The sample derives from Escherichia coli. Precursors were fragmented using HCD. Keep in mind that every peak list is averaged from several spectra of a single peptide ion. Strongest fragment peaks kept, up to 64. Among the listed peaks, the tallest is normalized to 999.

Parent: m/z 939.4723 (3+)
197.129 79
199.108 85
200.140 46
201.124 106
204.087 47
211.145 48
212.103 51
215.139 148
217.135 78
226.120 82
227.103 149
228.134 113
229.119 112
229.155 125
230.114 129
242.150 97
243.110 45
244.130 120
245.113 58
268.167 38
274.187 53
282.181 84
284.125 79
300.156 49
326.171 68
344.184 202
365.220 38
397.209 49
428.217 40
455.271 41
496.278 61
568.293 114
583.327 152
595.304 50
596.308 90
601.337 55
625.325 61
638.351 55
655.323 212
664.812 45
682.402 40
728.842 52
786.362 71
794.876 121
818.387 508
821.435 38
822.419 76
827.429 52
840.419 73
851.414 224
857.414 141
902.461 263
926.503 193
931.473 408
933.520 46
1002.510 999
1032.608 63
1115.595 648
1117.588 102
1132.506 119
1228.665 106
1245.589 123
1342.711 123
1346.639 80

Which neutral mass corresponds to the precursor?
In daltons, 2815.395, from (m/z − 1.00728) × 3.

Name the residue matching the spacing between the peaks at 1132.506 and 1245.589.
Subtraction gives 113.083, which matches the residue mass of leucine or isoleucine (L/I) (113.084).

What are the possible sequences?
VSLDEESKDELTQNLIALYSYMVR
Chance of being right: 99%
Next best: none

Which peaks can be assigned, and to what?
int LT-H2O 197.13, int NL-CO 200.14, int SL 201.12, int TQ-H2O 212.10, int LT 215.14, int NL 228.13, int LD 229.12, int TQ 230.11, int QN 243.11, int KD 244.13, y2 274.19, b3-H2O 282.18, int ELT-H2O 326.17, int ELT 344.18, b4-H2O 397.21, y4 568.29, y5 655.32, b12-H2O++ 664.81, b13-H2O++ 728.84, b14-NH3++ 786.36, b14++ 794.88, y6 818.39, b15++ 851.41, y7 931.47, y8 1002.51, y9 1115.60, b10 1132.51, y10 1228.67, b11 1245.59, y11 1342.71, b12 1346.64

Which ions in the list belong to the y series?
y2, y4, y5, y6, y7, y8, y9, y10 and y11.

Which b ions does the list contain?
b10, b11, b12, b14 and b15.

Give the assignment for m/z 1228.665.
The ion y10 gives the peak at m/z 1228.665; it corresponds to the last 10 residues (LIALYSYMVR), charge 1+.

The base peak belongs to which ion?
Identity of m/z 1002.510: y8 - the last 8 residues (ALYSYMVR), charge 1+.